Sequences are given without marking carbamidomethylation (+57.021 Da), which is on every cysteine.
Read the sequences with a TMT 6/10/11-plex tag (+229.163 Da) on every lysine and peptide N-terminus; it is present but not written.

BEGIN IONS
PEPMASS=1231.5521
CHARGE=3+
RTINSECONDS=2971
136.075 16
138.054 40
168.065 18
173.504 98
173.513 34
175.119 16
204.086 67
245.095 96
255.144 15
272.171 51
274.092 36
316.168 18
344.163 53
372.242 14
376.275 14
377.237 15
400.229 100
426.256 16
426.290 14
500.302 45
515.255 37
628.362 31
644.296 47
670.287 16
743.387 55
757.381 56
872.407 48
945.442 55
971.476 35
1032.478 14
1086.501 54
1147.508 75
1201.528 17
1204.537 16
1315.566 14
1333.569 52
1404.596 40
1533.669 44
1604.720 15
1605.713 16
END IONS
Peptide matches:
* AAQQDSDSDGEALGGNPM(ox)VAGFQDDVDLEDQPR (very high)
Formula: C148[13C]4H235N42[15N]O62S
Monoisotopic mass: 3691.6383 Da
Share of listed intensity explained: 73%
Bond coverage: 22 of 32
Source protein: Rab-like protein 6 (RABL6, Q3YEC7)
Position in protein: 420-452
Species: Homo sapiens
Precursor neutral mass: 3691.634 Da
Peak annotations:
m/z 175.12: y1
m/z 272.17: y2
m/z 400.23: y3
m/z 515.26: y4
m/z 644.30: y5
m/z 757.38: y6
m/z 872.41: y7
m/z 971.48: y8
m/z 1086.50: y9
m/z 1201.53: y10
m/z 1533.67: y13
m/z 1604.72: y14
m/z 372.24: b2
m/z 500.30: b3
m/z 628.36: b4
m/z 743.39: b5
m/z 945.44: b7
m/z 1032.48: b8
m/z 1147.51: b9
m/z 1204.54: b10
m/z 1333.57: b11
m/z 1404.60: b12
m/z 255.14: y2-NH3
m/z 1315.57: b11-H2O
m/z 245.10: int. PM(ox)
m/z 344.16: int. PM(ox)V
m/z 1605.71: y14 iso1

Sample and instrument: Species: Homo sapiens. Protein digestion was performed with trypsin. Instrument = LTQ Orbitrap; fragmentation = HCD.